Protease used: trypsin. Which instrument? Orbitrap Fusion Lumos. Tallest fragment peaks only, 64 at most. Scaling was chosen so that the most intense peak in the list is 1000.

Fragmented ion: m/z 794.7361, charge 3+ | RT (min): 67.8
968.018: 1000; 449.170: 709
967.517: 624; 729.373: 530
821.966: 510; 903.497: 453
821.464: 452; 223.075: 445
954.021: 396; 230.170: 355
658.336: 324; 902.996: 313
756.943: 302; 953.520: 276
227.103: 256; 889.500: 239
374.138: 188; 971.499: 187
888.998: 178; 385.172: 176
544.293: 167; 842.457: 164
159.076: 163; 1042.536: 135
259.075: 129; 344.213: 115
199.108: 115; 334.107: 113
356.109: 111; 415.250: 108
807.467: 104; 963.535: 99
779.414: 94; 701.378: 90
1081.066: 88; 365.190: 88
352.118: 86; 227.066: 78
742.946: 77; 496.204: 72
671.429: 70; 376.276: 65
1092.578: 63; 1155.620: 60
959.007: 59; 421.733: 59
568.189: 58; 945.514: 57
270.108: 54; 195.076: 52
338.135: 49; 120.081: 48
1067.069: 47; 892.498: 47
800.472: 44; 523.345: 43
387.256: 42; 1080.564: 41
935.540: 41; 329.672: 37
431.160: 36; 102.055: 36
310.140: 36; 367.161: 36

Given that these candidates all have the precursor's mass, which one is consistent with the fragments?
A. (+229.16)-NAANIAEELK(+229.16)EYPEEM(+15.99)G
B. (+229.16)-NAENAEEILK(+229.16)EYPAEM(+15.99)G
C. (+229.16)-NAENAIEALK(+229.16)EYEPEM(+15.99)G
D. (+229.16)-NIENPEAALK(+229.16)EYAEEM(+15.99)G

Option C, (+229.16)-NAENAIEALK(+229.16)EYEPEM(+15.99)G.

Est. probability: 99%
Identified fragments:
223.075  y2
352.118  y3
449.170  y4
344.213  b1
415.250  b2
544.293  b3
658.336  b4
729.373  b5
842.457  b6
971.499  b7
1042.536  b8
1155.620  b9
756.943  b10^2
821.464  b11^2
902.996  b12^2
967.517  b13^2
1080.564  b15^2
159.076  y2-CH4SO
334.107  y3-H2O
385.172  y4-CH4SO
431.160  y4-H2O
959.007  b13-NH3^2
387.256  a2
701.378  a5
199.108  internal EP-CO
227.103  internal EP
374.138  internal PEM(+15.99)
671.429  internal EALK(+229.16)
779.414  internal K(+229.16)EYE
102.055  imm(E)
230.170  whole tag
821.966  b11^2 13C
903.497  b12^2 13C
968.018  b13^2 13C
1081.066  b15^2 13C